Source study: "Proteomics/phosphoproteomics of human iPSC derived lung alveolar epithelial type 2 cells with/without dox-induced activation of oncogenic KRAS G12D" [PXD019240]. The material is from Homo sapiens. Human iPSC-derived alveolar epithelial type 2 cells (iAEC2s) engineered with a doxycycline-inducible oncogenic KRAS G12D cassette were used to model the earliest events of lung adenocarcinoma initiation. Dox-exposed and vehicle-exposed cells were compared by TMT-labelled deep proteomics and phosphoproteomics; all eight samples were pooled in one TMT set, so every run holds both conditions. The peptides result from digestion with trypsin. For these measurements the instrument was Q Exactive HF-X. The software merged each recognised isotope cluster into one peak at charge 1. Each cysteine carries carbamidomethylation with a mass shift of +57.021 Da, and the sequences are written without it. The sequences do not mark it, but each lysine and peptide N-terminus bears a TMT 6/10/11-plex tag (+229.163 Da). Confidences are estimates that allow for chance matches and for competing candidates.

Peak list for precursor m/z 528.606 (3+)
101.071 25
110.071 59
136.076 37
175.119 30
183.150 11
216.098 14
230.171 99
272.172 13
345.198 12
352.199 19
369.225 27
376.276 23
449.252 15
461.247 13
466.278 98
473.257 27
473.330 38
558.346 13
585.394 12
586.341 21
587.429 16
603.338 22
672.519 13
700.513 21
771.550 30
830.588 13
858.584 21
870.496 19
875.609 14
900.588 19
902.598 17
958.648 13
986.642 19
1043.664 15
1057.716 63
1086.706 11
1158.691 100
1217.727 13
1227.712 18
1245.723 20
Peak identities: imm Y (136.076) | y1 (175.119) | intact tag (230.171) | b1 (345.198) | y4 (461.247) | b3 (473.257) | a4 (558.346) | b4 (586.341)
Putative peptide: DAGIYTCIATNR 90%
Modified residues: only the fixed ones | Chemical formula: C64[13C]4H111N18[15N]O22S | Monoisotopic mass: 1582.7976 Da | Matched intensity: 23% | From protein: Palladin (PALLD, Q8WX93) | Residues: 1202-1213 | Taxon: Homo sapiens | Order not shown by the fragments: A2-G3, Y5-I8, A9-N11